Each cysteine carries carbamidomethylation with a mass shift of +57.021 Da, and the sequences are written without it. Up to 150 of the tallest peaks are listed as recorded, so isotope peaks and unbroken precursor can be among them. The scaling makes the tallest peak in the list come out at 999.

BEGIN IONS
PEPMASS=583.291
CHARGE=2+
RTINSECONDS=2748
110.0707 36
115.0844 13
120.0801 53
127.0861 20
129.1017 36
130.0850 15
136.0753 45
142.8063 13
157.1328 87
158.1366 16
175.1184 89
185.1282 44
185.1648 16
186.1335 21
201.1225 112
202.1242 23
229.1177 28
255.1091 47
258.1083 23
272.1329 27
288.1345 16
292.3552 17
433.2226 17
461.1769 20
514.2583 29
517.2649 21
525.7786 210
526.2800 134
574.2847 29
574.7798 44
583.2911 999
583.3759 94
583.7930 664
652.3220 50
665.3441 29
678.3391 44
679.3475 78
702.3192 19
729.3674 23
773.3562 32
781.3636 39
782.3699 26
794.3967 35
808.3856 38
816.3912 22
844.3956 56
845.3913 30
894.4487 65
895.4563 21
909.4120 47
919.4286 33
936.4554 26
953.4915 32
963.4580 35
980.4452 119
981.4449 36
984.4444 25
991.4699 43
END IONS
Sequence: DRLEGMAAFR
Est. probability: 0.99
Chemical formula: C49H80N16O15S | Calculated mass: 1164.5710 Da | Intensity explained: 67% | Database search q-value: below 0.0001 | From protein: Enoyl-CoA hydratase domain-containing protein 2, mitochondrial (ECHDC2, Q86YB7) | Residues whose order the peaks leave open: G5-M6
What each peak is: {"583.2911": "prec 2+", "583.7930": "prec 2+ M+1", "525.7786": "y9 2+", "526.2800": "y9 2+ M+1", "175.1184": "y1", "894.4487": "y8", "844.3956": "b8", "120.0801": "Imm-F", "652.3220": "y6", "255.1091": "b2-NH3", "574.7798": "prec-NH3 2+", "991.4699": "b9", "781.3636": "y7", "773.3562": "b7", "845.3913": "b8 M+1", "574.2847": "prec-H2O 2+", "514.2583": "b4", "272.1329": "b2", "782.3699": "y7 M+1", "895.4563": "y8 M+1", "517.2649": "y9-NH3 2+", "702.3192": "b6"}

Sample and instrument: Sampled organism(s): Homo sapiens. Conditions of this sample: material: retinal pigment epithelium, organelle-enriched fraction; clinical group: early AMD (Minnesota Grading System stage 2). Peptides were generated by digestion with trypsin. Acquired on Orbitrap Fusion Lumos.